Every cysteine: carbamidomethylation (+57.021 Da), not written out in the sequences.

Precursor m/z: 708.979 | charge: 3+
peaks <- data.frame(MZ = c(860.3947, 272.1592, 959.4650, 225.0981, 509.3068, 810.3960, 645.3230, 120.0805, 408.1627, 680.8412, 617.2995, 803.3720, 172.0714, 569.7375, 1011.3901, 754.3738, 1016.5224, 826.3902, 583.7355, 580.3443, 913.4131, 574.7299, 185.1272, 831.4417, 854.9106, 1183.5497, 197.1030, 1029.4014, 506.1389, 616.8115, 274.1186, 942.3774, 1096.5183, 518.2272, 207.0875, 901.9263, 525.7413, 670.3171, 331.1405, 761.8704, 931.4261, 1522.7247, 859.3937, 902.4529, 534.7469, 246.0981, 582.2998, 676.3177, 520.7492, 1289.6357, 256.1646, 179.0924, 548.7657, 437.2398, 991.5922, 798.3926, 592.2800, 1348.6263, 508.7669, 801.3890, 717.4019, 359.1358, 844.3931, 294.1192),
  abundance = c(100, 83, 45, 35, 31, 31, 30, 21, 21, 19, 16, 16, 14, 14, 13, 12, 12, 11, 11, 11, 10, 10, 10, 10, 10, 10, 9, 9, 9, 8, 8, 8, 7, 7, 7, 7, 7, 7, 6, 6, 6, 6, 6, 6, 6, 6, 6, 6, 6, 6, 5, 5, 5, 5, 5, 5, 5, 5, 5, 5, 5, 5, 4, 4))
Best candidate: HSS(+79.97)NPPLESHVGWVMDSR(+10.01)
Estimated confidence: probable
Mods: phosphorylation on S3 and a heavy SILAC label on R18 | Elemental formula: C81[13C]6H132N23[15N]4O31PS | Theoretical neutral mass: 2123.9124 Da | Share of listed intensity explained: 62% | Protein's organism: Homo sapiens | Precursor neutral mass: 2123.915 Da | Stretches of unproven order: H1-S2, S3-N4, P6-E8, M15-D16
Explained peaks: y7 (860.3947), y2 (272.1592), y8 (959.4650), b2 (225.0981), y14^2 (810.3960), b4-98 (408.1627), y5 (617.2995), y6 (803.3720), b9-18 (1011.3901), b10^2 (583.7355), b10-18^2 (574.7299), y1 (185.1272), y10 (1183.5497), a2 (197.1030), b9 (1029.4014), b4 (506.1389), b8 (942.3774), y9 (1096.5183), y4 (518.2272), b2-18 (207.0875), y16-98^2 (901.9263), y13^2 (761.8704), b9-98 (931.4261), y13 (1522.7247), b10-98^2 (534.7469), parent-98^3 (676.3177), y9^2 (548.7657), int(PPLE) (437.2398), y10^2 (592.2800), y14-18^2 (801.3890), b8-98 (844.3931), b3-98 (294.1192)

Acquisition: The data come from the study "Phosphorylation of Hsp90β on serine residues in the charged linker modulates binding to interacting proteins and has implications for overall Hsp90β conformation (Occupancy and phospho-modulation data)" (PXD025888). The sample material stems from Homo sapiens. Mass spectrometer used: Orbitrap Fusion.